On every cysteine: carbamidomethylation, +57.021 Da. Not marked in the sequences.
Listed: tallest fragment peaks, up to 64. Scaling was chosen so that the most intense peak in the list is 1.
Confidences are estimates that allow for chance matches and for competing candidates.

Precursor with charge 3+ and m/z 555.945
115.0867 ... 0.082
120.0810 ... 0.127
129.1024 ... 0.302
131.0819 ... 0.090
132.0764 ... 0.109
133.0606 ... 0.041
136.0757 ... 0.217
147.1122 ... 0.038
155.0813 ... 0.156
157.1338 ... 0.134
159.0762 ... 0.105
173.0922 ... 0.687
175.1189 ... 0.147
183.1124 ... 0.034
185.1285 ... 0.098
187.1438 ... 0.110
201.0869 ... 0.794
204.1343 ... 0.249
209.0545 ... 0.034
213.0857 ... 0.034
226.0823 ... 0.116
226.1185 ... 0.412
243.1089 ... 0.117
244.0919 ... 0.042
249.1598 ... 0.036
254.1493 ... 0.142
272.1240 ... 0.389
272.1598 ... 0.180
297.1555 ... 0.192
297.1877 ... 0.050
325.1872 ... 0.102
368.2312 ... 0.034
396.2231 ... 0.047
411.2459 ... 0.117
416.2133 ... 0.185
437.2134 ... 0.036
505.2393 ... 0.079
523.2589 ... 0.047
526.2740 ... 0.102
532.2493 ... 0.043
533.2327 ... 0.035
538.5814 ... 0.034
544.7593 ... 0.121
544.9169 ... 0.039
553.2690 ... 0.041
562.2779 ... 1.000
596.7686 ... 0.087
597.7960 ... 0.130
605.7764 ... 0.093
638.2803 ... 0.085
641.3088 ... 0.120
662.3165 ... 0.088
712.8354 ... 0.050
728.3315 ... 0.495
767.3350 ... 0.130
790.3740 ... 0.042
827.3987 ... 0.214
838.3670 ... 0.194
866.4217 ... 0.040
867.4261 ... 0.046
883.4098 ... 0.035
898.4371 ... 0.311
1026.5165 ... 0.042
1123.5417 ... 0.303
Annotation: [(175.1189, "y1+"), (411.2459, "y3+"), (526.2740, "y4+"), (728.3315, "y6+"), (827.3987, "y7+"), (898.4371, "y8+"), (1123.5417, "y10+"), (562.2779, "y10++"), (597.7960, "y11++"), (201.0869, "b2+"), (272.1240, "b3+"), (505.2393, "y9-NH3++"), (553.2690, "y10-H2O++"), (173.0922, "a2+"), (131.0819, "internal-SA-CO"), (157.1338, "internal-AL-CO"), (159.0762, "internal-SA"), (185.1285, "internal-AL"), (226.1185, "internal-PQ"), (254.1493, "internal-ALS-H2O"), (272.1598, "internal-ALS"), (297.1555, "internal-APQ"), (396.2231, "internal-PQAV")]
Candidate peptides:
  AEALSAPQAVSDDVHR	almost certain
PTMs: none
Molecular formula: C69H112N22O26
Calculated monoisotopic mass: 1664.8118 Da
Matched intensity: 63%
Bond coverage: 10 of 15
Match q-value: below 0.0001
Organism: Nematostella vectensis
Observed mass: 1664.813 Da
Residues whose order the peaks leave open: A1-E2, L4-S5, P7-Q8, S11-D12, V14-H15

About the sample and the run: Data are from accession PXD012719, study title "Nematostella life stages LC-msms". Sample organism: Nematostella vectensis. The digestion used trypsin. Tandem mass spectra were obtained on Q Exactive by means of HCD fragmentation.